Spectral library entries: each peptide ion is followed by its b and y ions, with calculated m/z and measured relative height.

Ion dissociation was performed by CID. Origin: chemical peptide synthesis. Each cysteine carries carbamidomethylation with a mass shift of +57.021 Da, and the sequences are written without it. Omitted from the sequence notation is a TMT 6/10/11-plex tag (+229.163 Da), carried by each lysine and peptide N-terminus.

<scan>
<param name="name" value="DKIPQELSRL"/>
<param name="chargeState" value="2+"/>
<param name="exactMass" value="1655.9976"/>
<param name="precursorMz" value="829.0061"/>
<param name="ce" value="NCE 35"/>
<Mz>345.197 375.235 488.319 520.829 585.350 617.362 641.892 656.911 685.408 702.455 745.420 763.459 815.539 842.473 955.557 1040.651 1169.693 1282.777 1312.815 1369.809</Mz>
<intensity>7 3 10 4 11 2 6 100 6 15 2 25 17 21 5 3 9 2 8 1</intensity>
<ann>"b1" "y3" "y4" "b5++" "b6++" "y5" "b7++" "y9++" "b8++" "b2" "y6" "b9++" "b3" "y7" "y8" "b5" "b6" "b7" "y9" "b8"</ann>
</scan>

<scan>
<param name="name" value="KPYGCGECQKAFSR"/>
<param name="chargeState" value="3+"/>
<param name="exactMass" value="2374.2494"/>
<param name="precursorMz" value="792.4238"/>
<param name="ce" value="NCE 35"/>
<Mz>294.218 342.744 409.219 419.261 424.276 480.257 483.290 532.802 561.312 563.305 587.428 625.834 627.827 656.337 684.481 705.849 736.353 764.864 769.878 837.514 846.395 847.544 894.922 904.566 948.507 965.573 984.026 1057.560 1064.596 1101.076 1121.618 1125.604 1250.660 1311.668 1410.691 1788.836</Mz>
<intensity>5 2 5 5 5 7 5 5 5 23 55 9 5 27 5 32 18 34 34 2 5 9 100 9 14 2 9 16 11 27 2 7 9 2 5 7</intensity>
<ann>"b1++" "b2++" "y3" "y5++" "b3++" "y4" "y6++" "b5++" "b6++" "y7++" "b1" "b7++" "y8++" "y9++" "b2" "b8++" "y10++" "y11++" "b9++" "y5" "y12++" "b3" "y13++" "b4" "b10++" "y6" "b11++" "b12++" "b5" "b13++" "b6" "y7" "b7" "y9" "b8" "y13"</ann>
</scan>

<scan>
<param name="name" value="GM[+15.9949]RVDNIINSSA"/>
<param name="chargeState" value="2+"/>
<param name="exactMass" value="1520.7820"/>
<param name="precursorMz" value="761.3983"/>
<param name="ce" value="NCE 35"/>
<Mz>516.279 572.821 629.842 673.358 716.874 718.373 804.424 1144.635</Mz>
<intensity>25 50 75 75 75 25 100 25</intensity>
<ann>"b7++" "b8++" "b9++" "b10++" "b11++" "y7" "b5" "b8"</ann>
</scan>

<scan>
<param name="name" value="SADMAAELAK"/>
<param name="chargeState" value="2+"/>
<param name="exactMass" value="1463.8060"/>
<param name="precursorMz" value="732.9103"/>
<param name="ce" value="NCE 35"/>
<Mz>317.202 376.276 388.239 416.260 447.313 503.266 560.397 574.813 634.307 689.440 705.344 760.477 776.381 831.514 905.424 962.554 1018.508 1077.581 1089.545 1148.618</Mz>
<intensity>8 25 7 2 24 100 30 1 22 20 42 24 19 21 43 93 22 13 20 10</intensity>
<ann>"b1" "y1" "b2" "y6++" "y2" "b3" "y3" "y9++" "b4" "y4" "b5" "y5" "b6" "y6" "b7" "y7" "b8" "y8" "b9" "y9"</ann>
</scan>

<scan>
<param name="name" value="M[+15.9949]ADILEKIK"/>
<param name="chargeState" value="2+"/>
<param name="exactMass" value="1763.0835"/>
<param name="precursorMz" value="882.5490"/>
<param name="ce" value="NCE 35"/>
<Mz>376.276 377.206 448.243 488.334 489.360 544.876 563.270 601.418 638.373 658.931 676.354 694.915 789.438 846.618 918.480 975.660 1088.744 1201.828 1275.738 1316.855 1387.892 1388.822</Mz>
<intensity>42 16 4 4 22 6 31 90 22 5 12 27 10 62 19 27 30 100 9 14 17 29</intensity>
<ann>"y1" "b1" "b2" "y4++" "y2" "y5++" "b3" "y6++" "b7++" "y7++" "b4" "b8++" "b5" "y3" "b6" "y4" "y5" "y6" "b7" "y7" "y8" "b8"</ann>
</scan>

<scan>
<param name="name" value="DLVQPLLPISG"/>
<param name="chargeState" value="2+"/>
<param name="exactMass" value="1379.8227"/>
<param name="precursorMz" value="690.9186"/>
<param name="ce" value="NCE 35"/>
<Mz>373.208 458.281 486.292 557.350 685.408 696.429 824.488 895.545 1008.629</Mz>
<intensity>47 1 5 9 4 2 5 7 100</intensity>
<ann>"y4" "b2" "y5" "b3" "b4" "y7" "y8" "b6" "b7"</ann>
</scan>

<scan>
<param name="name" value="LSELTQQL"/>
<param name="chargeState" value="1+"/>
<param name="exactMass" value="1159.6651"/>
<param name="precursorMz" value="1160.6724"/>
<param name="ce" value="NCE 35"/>
<Mz>343.254 430.286 559.329 672.413 773.461 818.425 901.519 1029.578</Mz>
<intensity>3 6 33 36 33 1 56 100</intensity>
<ann>"b1" "b2" "b3" "b4" "b5" "y7" "b6" "b7"</ann>
</scan>

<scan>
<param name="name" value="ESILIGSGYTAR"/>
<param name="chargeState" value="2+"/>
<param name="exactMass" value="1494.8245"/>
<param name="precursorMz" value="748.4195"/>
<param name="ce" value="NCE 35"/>
<Mz>246.156 347.204 359.213 446.245 510.267 559.329 567.289 654.321 672.413 711.342 785.497 824.426 842.518 929.551 937.510 986.572 1050.594 1137.626 1149.635 1250.683 1321.720</Mz>
<intensity>1 2 29 38 3 49 9 13 100 87 64 59 20 14 72 18 27 71 16 9 11</intensity>
<ann>"y2" "y3" "b1" "b2" "y4" "b3" "y5" "y6" "b4" "y7" "b5" "y8" "b6" "b7" "y9" "b8" "y10" "y11" "b9" "b10" "b11"</ann>
</scan>